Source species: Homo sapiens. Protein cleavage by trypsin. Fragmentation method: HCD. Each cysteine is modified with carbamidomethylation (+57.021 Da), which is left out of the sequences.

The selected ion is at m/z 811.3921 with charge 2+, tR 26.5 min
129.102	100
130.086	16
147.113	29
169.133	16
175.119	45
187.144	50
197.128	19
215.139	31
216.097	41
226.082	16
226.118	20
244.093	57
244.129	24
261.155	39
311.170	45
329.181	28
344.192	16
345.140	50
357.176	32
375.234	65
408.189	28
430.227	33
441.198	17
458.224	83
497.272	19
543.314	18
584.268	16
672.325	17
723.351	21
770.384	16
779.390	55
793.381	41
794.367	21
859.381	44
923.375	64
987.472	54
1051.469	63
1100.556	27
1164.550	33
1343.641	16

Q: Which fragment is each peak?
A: 147.11 (y1 +K), 261.16 (y2 +N), 408.19 (y3 +M[Oxidation]), 923.38 (y7), 1051.47 (y8 +K), 1164.55 (y9 +L), 215.14 (b2 +LT), 329.18 (b3 +N), 458.22 (b4 +E), 129.10 (y1-H2O), 130.09 (y1-NH3), 244.13 (y2-NH3), 344.19 (y3-CH4SO), 859.38 (y7-CH4SO), 987.47 (y8-CH4SO), 1100.56 (y9-CH4SO), 1343.64 (y11-CH4SO), 197.13 (b2-H2O), 311.17 (b3-H2O), 441.20 (b4-NH3), 187.14 (a2), 430.23 (a4), 779.39 (precursor-CH4SO++), 216.10 (TN internal), 226.08 (NE-H2O internal), 244.09 (NE internal), 345.14 (TNE internal), 357.18 (NEL internal)

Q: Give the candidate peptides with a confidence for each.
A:
1. LTNELKEEQEM[Oxidation]NK - 99%

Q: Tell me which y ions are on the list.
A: y1, y2, y3, y7, y8 and y9.

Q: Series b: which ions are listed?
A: b2, b3 and b4.